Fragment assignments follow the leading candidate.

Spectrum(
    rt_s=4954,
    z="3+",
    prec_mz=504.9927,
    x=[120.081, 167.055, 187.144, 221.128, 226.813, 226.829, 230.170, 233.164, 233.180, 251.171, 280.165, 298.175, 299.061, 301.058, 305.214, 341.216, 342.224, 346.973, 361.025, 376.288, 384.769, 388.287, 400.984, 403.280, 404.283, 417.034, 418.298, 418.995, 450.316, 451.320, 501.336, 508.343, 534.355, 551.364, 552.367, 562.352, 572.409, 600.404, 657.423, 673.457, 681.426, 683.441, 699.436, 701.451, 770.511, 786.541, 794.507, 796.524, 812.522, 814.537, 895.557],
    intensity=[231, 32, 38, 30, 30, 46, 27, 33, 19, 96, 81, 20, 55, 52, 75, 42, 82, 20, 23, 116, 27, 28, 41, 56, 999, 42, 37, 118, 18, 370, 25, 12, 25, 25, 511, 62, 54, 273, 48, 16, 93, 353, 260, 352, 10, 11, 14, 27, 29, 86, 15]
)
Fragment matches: 120.08 [imm. F], 280.17 [int. PVT-H2O], 298.18 [int. PVT], 305.21 [whole tag], 341.22 [y3-H2O++], 376.29 [a1], 404.28 [b1], 451.32 [y1], 501.34 [b2], 534.36 [y2-H2O], 552.37 [y2], 572.41 [a3], 600.40 [b3], 673.46 [a4], 681.43 [y3-H2O], 683.44 [b4-H2O], 699.44 [y3], 701.45 [b4], 786.54 [a5], 794.51 [y4-H2O], 796.52 [b5-H2O], 812.52 [y4], 814.54 [b5], 895.56 [y5-H2O]
Candidate sequences:
  (tmtpro)-VPVTLFTK(tmtpro)	firm
Mods: a TMTpro tag on the N-terminus and a TMTpro tag on K8; Mass error: -0.6 ppm; Share of listed intensity explained: 79%; Cleavages seen: 7 of 7; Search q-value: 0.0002; Precursor neutral mass: 1511.956 Da

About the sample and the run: Enzymatic digestion was performed using trypsin. The data come from Orbitrap Fusion Lumos.